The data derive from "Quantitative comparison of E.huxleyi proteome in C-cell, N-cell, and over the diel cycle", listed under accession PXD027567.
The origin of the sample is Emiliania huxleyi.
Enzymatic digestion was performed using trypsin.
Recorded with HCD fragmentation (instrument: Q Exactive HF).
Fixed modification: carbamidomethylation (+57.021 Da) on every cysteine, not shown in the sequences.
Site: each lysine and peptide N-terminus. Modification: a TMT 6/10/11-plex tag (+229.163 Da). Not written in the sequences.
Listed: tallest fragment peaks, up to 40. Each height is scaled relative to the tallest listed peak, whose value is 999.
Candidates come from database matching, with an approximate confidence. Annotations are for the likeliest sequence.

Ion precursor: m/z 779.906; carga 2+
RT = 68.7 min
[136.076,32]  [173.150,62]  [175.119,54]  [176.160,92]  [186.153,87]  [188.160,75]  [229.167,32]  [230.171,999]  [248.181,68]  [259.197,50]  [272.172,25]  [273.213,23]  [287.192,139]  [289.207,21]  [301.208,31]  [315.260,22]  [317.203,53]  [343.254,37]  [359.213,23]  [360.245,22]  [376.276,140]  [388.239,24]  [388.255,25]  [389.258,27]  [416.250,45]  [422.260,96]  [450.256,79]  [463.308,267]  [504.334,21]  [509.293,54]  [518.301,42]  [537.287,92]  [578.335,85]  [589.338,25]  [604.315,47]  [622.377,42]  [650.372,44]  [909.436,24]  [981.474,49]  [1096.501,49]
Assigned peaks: Y immonium (136.076), tag ion (230.171), a_1 (259.197), b_1 (287.192), y_1 (376.276), a_2 (422.260), b_2 (450.256), y_2 (463.308), a_3 (509.293), b_3 (537.287), y_3 (578.335), a_4 (622.377), b_4 (650.372), y_6 (909.436), b_7 (981.474), b_8 (1096.501)
Suggested sequence: GYSLESDDSK
Match confidence: 99%
Close rivals: none close
PTMs: only the fixed ones
Elemental formula: C61[13C]8H109N13[15N]2O25
Bond coverage: 7 of 9
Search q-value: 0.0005
Protein: Flavin-containing monooxygenase (EMIHUDRAFT_413815, R1CZQ0)
Position in protein: 2-11
Species: Emiliania huxleyi
Precursor neutral mass: 1557.797 Da
Order taken from the database: E5-D7